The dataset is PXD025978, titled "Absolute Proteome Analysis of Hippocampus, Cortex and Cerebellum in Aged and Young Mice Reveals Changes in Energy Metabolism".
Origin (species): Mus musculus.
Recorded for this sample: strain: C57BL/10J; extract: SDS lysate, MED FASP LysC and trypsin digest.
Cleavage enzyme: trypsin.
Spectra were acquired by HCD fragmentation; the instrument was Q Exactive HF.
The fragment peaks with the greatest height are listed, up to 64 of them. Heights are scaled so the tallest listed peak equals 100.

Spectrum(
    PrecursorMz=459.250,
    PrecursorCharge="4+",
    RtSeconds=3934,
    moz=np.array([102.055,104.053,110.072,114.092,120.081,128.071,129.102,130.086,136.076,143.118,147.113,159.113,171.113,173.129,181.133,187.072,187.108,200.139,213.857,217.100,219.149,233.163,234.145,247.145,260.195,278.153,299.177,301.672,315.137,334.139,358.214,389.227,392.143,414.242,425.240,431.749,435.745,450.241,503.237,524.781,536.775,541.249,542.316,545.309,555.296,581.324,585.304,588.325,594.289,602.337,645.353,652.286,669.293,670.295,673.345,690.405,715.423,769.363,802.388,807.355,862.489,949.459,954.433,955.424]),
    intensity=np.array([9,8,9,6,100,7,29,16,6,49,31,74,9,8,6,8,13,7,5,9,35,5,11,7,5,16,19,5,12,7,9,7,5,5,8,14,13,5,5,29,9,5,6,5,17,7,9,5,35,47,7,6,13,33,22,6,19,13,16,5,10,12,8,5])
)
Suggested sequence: GLSRQMIGEFLGNRQK - confident
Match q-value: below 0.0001
Ion assignments: y1 (147.11); y5 (602.34); y5^2+ (301.67); y6 (715.42); y6^2+ (358.21); y7 (862.49); y7^2+ (431.75); y9^2+ (524.78); y10^2+ (581.32); y14^3+ (555.30); b2 (171.11); b4 (414.24); b6 (673.35); y1-18 (129.10); y1-17 (130.09); a2 (143.12); a6 (645.35); internal GE (187.07); internal GEF (334.14); internal SRQM (503.24); immonium E (102.06); immonium M (104.05); immonium F (120.08)